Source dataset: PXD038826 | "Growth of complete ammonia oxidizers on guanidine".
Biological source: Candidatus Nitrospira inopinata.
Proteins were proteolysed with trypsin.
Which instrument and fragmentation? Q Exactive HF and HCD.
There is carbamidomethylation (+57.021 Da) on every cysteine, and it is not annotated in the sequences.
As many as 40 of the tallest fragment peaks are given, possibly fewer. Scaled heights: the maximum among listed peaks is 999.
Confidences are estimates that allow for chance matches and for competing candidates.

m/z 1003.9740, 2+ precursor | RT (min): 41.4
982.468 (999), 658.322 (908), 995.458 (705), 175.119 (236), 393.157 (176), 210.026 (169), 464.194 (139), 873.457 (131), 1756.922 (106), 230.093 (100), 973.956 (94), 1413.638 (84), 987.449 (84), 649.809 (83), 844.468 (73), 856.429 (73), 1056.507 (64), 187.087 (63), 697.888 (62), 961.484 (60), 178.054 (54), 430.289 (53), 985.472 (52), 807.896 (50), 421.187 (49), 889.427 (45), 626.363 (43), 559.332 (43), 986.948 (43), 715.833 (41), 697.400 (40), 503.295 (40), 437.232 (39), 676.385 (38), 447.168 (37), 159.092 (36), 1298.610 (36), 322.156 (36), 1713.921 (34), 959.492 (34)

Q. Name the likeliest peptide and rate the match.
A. (+43.01)-WYAIDNQAEGQEEVRR (high, 90%)

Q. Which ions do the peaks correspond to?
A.
y1: 175.119
y3: 430.289
y4: 559.332
y7: 873.457
y11++: 658.322
y12++: 715.833
y14++: 807.896
y15++: 889.427
b1: 230.093
b2: 393.157
b3: 464.194
y7-NH3: 856.429
y8-NH3: 985.472
y9-NH3: 1056.507
y11-NH3: 1298.610
y11-NH3++: 649.809
y12-NH3: 1413.638
prec-NH3++: 995.458
imm W: 159.092

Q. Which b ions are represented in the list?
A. b1, b2 and b3.

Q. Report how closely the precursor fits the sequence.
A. Calculated m/z: 1003.9694; error: +4.6 ppm.